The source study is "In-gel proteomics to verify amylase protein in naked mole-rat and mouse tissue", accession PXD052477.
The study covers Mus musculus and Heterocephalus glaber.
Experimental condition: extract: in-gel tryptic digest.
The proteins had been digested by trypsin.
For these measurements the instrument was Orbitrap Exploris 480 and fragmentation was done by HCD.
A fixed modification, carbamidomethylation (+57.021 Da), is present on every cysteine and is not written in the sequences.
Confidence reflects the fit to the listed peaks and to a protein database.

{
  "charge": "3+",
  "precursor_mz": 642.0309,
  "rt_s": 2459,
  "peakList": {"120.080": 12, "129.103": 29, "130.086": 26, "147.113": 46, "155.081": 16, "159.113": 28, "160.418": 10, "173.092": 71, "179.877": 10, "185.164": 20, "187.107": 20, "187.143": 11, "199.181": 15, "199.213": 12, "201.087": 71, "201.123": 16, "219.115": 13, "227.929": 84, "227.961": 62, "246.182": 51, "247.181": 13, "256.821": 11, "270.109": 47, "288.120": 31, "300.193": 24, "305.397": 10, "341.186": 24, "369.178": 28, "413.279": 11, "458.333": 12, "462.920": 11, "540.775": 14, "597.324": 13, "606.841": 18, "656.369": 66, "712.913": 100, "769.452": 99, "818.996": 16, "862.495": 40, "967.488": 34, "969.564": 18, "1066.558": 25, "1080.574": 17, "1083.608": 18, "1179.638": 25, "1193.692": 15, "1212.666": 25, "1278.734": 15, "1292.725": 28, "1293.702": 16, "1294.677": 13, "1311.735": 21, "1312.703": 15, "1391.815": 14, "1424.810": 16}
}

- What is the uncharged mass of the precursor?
  With 1.00728 as the proton mass, (m/z − 1.00728) × 3 = 1923.071 Da.

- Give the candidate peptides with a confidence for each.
  AESVILVENPREEIVVK (0.99)

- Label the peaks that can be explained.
  y1	147.113
y2	246.182
y4	458.333
y8	969.564
y9	1083.608
y10	1212.666
y10++	606.841
y11	1311.735
y11++	656.369
y12	1424.810
y12++	712.913
y13++	769.452
y14++	818.996
y15++	862.495
b2	201.087
b3	288.120
y1-H2O	129.103
y1-NH3	130.086
y11-H2O	1293.702
y11-NH3	1294.677
b3-H2O	270.109
b4-H2O	369.178
a2	173.092
SV-CO internal	159.113
SV internal	187.107
SVI internal	300.193
SVIL internal	413.279

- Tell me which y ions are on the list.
  y1, y2, y4, y8, y9, y10, y11, y12, y13, y14 and y15.

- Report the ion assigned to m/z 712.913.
  Peak m/z 712.913 -> y12++: the last 12 residues (LVENPREEIVVK), charge 2+.